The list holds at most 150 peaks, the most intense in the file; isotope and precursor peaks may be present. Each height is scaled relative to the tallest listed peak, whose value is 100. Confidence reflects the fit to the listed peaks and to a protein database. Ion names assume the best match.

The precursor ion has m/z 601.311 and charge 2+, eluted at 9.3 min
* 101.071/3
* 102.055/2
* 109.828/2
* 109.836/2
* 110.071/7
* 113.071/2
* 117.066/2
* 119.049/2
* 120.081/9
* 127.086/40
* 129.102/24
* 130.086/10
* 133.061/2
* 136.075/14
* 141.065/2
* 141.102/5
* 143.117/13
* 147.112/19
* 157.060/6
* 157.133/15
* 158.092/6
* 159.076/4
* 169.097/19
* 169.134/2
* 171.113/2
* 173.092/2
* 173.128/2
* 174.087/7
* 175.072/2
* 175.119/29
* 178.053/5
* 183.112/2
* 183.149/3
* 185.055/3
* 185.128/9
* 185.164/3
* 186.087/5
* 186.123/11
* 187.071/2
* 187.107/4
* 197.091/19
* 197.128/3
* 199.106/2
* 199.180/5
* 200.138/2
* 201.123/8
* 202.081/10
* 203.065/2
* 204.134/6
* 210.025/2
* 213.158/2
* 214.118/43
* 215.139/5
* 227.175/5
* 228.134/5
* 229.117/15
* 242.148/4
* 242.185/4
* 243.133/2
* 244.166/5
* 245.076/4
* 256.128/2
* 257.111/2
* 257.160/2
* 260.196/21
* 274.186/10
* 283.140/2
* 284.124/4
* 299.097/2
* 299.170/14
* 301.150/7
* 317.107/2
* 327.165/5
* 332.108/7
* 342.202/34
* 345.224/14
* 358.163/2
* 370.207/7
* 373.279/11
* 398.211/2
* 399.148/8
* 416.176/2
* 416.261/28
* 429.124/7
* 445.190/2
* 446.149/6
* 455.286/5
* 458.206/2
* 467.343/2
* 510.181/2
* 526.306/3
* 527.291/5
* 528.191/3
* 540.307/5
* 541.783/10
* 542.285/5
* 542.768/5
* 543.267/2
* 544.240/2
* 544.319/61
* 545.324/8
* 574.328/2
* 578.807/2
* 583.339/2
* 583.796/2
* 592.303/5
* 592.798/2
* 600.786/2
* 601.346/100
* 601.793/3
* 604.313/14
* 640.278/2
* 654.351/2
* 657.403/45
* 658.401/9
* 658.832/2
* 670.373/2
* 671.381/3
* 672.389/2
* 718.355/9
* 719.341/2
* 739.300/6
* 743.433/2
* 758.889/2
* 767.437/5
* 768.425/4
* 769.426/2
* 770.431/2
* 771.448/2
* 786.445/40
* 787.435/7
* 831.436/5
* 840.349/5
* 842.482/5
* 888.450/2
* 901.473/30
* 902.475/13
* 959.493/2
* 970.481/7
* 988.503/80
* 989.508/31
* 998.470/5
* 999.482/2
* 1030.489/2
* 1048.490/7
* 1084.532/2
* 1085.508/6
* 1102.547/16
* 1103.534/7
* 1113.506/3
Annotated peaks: {"175.119": "y1 +R", "274.186": "y2 +V", "345.224": "y3 +A", "416.261": "y4 +A", "544.319": "y5 +Q", "657.403": "y6 +I", "786.445": "y7 +E", "901.473": "y8 +D", "988.503": "y9 +S", "1102.547": "y10 +N", "214.118": "b2 +VN", "301.150": "b3 +S", "416.176": "b4 +D", "158.092": "y1-NH3", "257.160": "y2-NH3", "527.291": "y5-NH3", "1084.532": "y10-H2O", "542.768": "y10-H2O(2+)", "197.091": "b2-NH3", "283.140": "b3-H2O", "284.124": "b3-NH3", "399.148": "b4-NH3", "528.191": "b5-NH3", "186.123": "a2", "592.303": "p-H2O(2+)", "143.117": "int AV-CO", "171.113": "int AV", "174.087": "int NS-CO", "175.072": "int SD-CO", "185.055": "int SD-H2O", "202.081": "int NS", "203.065": "int SD", "215.139": "int EI-CO", "242.148": "int IQ", "243.133": "int EI", "245.076": "int DE", "299.097": "int NSD-H2O", "317.107": "int NSD", "332.108": "int SDE", "358.163": "int DEI", "370.207": "int QAAV", "445.190": "int SDEI", "446.149": "int NSDE", "101.071": "Q immonium", "102.055": "E immonium", "543.267": "y10-H2O(2+) iso1", "545.324": "y5 iso1", "658.401": "y6 iso1", "902.475": "y8 iso1", "989.508": "y9 iso1"}
First choice: VNSDEIQAAVR
Match confidence: near certain
Modifications: none
Elemental formula: C49H84N16O19
Monoisotopic mass: 1200.6099 Da
Share of listed intensity explained: 49%
Protein: Large ribosomal subunit protein uL4 (rpl4, Q54Z69)
Location: 292-302
Peptide ends: one end was not made by the enzyme
Residues whose order the peaks leave open: none

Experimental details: Species listed for the study: Dictyostelium discoideum and Salmonella enterica subsp. enterica serovar Typhimurium str. 14028S. Experimental condition: fraction: gel slice 6. Enzyme used for proteolysis: trypsin. Tandem mass spectra were obtained on Q Exactive by means of HCD fragmentation.